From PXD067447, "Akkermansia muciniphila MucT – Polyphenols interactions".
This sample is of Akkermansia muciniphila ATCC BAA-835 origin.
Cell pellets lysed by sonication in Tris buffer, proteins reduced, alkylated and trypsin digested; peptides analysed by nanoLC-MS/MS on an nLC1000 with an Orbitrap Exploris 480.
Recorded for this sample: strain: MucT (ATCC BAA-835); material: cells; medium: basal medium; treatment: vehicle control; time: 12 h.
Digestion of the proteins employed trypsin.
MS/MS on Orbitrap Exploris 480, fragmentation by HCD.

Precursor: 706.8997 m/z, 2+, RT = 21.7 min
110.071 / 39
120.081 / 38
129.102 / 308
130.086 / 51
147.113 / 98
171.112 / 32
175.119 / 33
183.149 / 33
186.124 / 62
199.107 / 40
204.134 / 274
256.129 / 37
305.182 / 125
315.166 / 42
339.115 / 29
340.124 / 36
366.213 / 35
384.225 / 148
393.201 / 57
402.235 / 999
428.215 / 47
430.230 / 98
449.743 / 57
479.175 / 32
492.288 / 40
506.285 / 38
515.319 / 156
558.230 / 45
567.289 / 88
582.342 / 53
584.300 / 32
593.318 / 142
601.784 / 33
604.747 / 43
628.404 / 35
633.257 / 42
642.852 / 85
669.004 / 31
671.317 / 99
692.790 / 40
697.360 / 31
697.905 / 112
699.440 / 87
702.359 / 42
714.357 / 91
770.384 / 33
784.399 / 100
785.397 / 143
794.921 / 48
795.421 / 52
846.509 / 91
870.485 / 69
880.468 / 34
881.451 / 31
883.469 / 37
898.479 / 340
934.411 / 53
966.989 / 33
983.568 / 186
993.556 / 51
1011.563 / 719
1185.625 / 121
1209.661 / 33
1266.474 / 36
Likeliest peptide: KVSDHFAIIPTGK [99%]
PTMs: none | Chemical formula: C65H105N17O18 | Calculated monoisotopic mass: 1411.7823 Da | Precursor error: +1.8 ppm | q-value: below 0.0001 | Protein: DNA topoisomerase (Amuc_0898, B2UQJ6) | Position in protein: 385-397 | Protein's organism: Akkermansia muciniphila | Neutral mass: 1411.785 Da
Fragment annotation: 110.071 [Imm-H]; 120.081 [Imm-F]; 129.102 [y1-H2O]; 130.086 [y1-NH3]; 147.113 [y1]; 171.112 [internal-PT-CO]; 186.124 [y2-H2O]; 199.107 [internal-PT]; 204.134 [y2]; 256.129 [internal-PTG]; 305.182 [y3]; 340.124 [internal-SDH]; 384.225 [y4-H2O]; 393.201 [b7^2]; 402.235 [y4]; 430.230 [b4]; 449.743 [b8^2]; 492.288 [y9^2]; 506.285 [b9^2]; 515.319 [y5]; 567.289 [b5]; 593.318 [y11^2]; 628.404 [y6]; 642.852 [y12^2]; 699.440 [y7]; 714.357 [b6]; 785.397 [b7]; 846.509 [y8]; 870.485 [a8]; 880.468 [b8-H2O]; 881.451 [b8-NH3]; 898.479 [b8]; 983.568 [y9]; 993.556 [b9-H2O]; 1011.563 [b9]; 1185.625 [y11]; 1209.661 [b11]